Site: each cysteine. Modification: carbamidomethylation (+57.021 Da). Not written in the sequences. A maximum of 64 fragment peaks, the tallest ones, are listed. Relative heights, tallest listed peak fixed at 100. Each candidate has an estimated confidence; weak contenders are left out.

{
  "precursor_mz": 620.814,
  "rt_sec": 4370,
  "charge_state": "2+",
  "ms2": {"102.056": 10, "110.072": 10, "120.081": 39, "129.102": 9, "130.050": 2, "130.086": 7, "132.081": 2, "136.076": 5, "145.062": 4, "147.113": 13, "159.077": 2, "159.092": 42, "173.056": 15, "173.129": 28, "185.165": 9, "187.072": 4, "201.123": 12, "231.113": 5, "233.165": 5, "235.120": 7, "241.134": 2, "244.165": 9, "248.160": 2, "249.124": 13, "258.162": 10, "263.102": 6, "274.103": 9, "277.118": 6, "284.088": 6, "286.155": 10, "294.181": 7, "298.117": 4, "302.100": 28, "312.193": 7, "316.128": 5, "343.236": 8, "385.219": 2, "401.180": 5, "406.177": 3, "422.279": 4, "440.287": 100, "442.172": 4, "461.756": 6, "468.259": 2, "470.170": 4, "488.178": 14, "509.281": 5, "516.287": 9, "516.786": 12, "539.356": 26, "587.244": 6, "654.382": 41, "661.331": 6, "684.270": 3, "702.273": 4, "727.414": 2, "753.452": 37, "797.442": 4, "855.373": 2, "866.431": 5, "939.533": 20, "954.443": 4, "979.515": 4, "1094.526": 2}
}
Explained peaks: y1 = 147.113 | y3 = 343.236 | y4 = 440.287 | y5 = 539.356 | y6 = 654.382 | y7 = 753.452 | y8 = 939.533 | b2 = 173.056 | b3 = 302.100 | b4 = 488.178 | b5 = 587.244 | b6 = 702.273 | b10 = 1094.526 | y1-H2O = 129.102 | y1-NH3 = 130.086 | y4-H2O = 422.279 | y8-NH3++ = 461.756 | b3-H2O = 284.088 | b4-H2O = 470.170 | a2 = 145.062 | a3 = 274.103 | internal-GE-CO = 159.077 | internal-GE = 187.072 | internal-WV-CO = 258.162 | internal-WV = 286.155 | internal-VPP = 294.181 | internal-EW-H2O = 298.117 | internal-EW = 316.128 | internal-WVD = 401.180 | Imm-E = 102.056 | Imm-W = 159.092
Leading candidate: DGEWVDVPPVK (99%)
Intensity explained: 66%; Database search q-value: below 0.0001; Source protein: 1-aminocyclopropane-1-carboxylate oxidase 4 (ACO4, Q06588); Taxon: Arabidopsis thaliana; Observed mass: 1239.613 Da; Residues the ladder does not order: D1-G2, P9-V10

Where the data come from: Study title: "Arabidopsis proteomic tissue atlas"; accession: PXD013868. Species of origin: Arabidopsis thaliana. Experimental condition: strain: Columbia-0; genotype: wild type. Cleaved with trypsin. MS instrument: Q Exactive HF | fragmentation: HCD.